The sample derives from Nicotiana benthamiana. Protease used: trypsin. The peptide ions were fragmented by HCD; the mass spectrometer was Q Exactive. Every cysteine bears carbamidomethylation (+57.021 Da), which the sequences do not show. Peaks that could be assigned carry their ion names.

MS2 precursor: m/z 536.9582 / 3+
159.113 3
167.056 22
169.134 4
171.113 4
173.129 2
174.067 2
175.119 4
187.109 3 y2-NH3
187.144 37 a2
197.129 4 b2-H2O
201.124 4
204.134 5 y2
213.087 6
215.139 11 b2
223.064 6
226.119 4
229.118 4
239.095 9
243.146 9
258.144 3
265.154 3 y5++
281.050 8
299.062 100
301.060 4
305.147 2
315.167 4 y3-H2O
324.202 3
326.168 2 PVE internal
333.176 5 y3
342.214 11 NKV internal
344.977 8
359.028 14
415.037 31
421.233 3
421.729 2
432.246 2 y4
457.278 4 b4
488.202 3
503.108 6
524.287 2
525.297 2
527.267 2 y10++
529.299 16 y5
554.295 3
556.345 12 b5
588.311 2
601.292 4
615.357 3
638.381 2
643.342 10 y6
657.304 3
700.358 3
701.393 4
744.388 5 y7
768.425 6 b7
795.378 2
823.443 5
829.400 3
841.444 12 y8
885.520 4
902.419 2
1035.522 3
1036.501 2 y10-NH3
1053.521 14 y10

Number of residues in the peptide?
15 residues long.

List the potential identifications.
TLNKVPDPTNPVEGK (secure, 99%)
Further peaks fit a co-eluting peptide: SVAIINPTTR/2 at m/z 536.31, with y1 175.119, b3 258.144, y5 588.311, y6 701.393, y8 885.520